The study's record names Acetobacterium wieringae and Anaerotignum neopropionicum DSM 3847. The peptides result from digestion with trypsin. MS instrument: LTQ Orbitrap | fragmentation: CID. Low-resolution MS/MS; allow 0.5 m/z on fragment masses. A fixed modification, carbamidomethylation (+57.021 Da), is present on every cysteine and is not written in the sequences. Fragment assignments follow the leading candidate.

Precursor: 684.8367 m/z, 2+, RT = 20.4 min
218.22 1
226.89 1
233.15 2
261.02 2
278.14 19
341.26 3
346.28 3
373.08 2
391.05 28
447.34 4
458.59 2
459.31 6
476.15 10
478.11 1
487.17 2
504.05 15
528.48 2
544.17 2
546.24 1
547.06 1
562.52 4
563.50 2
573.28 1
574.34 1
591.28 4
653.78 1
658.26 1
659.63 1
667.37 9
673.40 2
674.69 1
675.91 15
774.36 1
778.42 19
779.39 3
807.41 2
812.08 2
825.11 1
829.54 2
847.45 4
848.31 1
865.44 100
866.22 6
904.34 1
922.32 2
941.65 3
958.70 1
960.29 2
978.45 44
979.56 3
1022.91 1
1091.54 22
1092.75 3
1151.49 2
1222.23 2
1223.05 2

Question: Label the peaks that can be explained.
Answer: 346.28 -> y3 +QAK, 447.34 -> y4 +T, 562.52 -> y5 +D, 778.42 -> y7 +SE, 865.44 -> y8 +S, 978.45 -> y9 +I, 1091.54 -> y10 +L, 278.14 -> b2 +YN, 391.05 -> b3 +L, 504.05 -> b4 +I, 591.28 -> b5 +S, 847.45 -> y8-H2O, 373.08 -> b3-H2O, 476.15 -> a4, 675.91 -> p-H2O++, 563.50 -> y5 isotope, 979.56 -> y9 isotope

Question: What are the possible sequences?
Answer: YNLISSEDTQAK
Est. probability: 99%

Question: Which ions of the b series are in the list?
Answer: b2, b3, b4 and b5.

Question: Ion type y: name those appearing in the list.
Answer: y3, y4, y5, y7, y8, y9 and y10.

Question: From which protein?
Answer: Ig domain-containing protein (FXB42_07885, A0A5D0WN88, Acetobacterium wieringae), residues 881 to 892.

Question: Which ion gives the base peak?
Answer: For m/z 865.44, the assignment is y8: the last 8 residues (SSEDTQAK), charge 1+.